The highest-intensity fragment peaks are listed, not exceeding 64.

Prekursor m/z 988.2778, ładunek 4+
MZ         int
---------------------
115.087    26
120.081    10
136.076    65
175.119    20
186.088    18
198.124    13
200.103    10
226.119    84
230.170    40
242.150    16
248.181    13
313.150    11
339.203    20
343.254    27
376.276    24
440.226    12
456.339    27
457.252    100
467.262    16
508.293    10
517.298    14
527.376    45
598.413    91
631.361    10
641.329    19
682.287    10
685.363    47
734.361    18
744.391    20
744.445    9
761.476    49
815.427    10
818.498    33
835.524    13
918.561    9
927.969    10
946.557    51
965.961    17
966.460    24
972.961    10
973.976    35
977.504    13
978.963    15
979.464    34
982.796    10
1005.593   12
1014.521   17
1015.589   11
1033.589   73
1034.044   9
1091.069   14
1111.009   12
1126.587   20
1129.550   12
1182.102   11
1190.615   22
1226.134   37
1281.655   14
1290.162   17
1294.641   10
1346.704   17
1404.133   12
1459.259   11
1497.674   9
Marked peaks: 175.119 = y1; 343.254 = b1; 527.376 = b3; 598.413 = b4; 136.076 = Imm-Y; 230.170 = tag ion
Candidate: (+229.16)-LAIATLIGGGLAAAAANTLNC(+57.02)LYDRDIDAIM(+15.99)ERTR selected as M+1 [0.60]
Neutral mass: 3949.082 Da (M+1 peak)

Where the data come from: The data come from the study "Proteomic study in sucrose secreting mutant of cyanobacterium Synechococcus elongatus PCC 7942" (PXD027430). The biological source of the sample is Synechococcus elongatus PCC 7942 = FACHB-805. Recorded for this sample: strain: PCC 7942. Protease for the digest: trypsin. These spectra were measured on Q Exactive HF.